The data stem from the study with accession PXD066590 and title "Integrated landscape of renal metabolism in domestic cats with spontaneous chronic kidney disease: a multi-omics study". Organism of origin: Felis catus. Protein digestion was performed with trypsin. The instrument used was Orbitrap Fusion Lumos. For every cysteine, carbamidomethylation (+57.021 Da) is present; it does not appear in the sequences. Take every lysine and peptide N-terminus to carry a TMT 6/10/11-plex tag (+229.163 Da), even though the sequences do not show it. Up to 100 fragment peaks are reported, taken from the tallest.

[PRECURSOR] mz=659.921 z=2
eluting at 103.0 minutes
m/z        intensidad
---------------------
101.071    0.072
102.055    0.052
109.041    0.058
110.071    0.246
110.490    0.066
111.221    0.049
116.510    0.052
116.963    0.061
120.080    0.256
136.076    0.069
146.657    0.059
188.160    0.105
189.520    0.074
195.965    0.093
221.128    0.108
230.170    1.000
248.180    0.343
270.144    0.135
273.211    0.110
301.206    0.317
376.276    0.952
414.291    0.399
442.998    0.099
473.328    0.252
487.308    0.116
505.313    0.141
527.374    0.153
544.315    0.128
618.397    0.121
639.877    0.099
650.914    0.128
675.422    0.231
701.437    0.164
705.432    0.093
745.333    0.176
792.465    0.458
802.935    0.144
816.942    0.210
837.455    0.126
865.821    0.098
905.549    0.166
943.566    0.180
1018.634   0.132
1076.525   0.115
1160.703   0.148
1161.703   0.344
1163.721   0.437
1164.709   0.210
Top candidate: ALLSSIEK
Chance of being right: 0.99
Molecular formula: C54[13C]8H109N11[15N]2O17 | Theoretical neutral mass: 1317.8273 Da | Share of listed intensity explained: 50% | Backbone bonds with an ion: 7 of 7 | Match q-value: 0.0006 | Protein's organism: Felis catus | Measured neutral mass: 1317.827 Da
Annotated peaks:
- whole tag, 230.170
- y1+, 376.276
- y5+, 792.465
- b2+, 414.291
- b1+, 301.206
- b7+, 943.566
- y6+, 905.549
- b5+, 701.437
- b3+, 527.374
- y2+, 505.313
- y7+, 1018.634
- prec-H2O++, 650.914
- y3+, 618.397
- y2-H2O+, 487.308
- a1+, 273.211
- y4+, 705.432
- imm. E, 102.055